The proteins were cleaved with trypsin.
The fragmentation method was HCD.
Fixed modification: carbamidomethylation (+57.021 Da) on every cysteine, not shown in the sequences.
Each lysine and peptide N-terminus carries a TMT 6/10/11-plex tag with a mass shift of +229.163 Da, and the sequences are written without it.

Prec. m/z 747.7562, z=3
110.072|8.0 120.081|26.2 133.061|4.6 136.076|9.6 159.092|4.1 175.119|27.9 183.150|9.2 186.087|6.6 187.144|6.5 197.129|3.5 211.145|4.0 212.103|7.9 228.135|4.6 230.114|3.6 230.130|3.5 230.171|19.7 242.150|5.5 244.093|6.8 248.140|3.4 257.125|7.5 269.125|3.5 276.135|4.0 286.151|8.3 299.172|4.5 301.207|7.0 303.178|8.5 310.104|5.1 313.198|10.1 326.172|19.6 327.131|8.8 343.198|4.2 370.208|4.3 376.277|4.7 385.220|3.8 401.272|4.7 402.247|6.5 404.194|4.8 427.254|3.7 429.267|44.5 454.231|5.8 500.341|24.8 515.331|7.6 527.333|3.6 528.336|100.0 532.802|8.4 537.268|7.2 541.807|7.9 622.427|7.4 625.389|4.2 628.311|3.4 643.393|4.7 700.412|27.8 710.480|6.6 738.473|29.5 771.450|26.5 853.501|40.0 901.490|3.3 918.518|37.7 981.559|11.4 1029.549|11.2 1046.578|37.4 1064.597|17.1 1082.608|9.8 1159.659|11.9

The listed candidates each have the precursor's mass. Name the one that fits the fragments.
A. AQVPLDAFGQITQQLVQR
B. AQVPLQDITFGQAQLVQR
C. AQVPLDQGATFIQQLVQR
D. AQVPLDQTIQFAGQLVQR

Chosen: D (AQVPLDQTIQFAGQLVQR). Matched b and y ions stand at 12 for A, 12 for B, 13 for C and 18 for D.

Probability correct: 99%
Fragment annotation:
120.081  imm. F
175.119  y1
183.150  int PL-CO
186.087  int GQ
197.129  int VP
211.145  int PL
212.103  int QT-H2O
228.135  int QV
230.114  int QT
230.171  whole tag
242.150  int IQ
244.093  int DQ
248.140  int QF-CO
257.125  int AGQ
276.135  int QF
286.151  y2-NH3
299.172  int GQL
301.207  b1
303.178  y2
326.172  int PLD
343.198  int QTI
370.208  int AGQL
385.220  y3-NH3
401.272  a2
402.247  y3
404.194  int QFAG
429.267  b2
454.231  int PLDQ
500.341  a3
515.331  y4
528.336  b3
625.389  b4
643.393  y5
700.412  y6
710.480  a5
738.473  b5
771.450  y7
853.501  b6
901.490  y8-NH3
918.518  y8
981.559  b7
1029.549  y9-NH3
1046.578  y9
1064.597  b8-H2O
1082.608  b8
1159.659  y10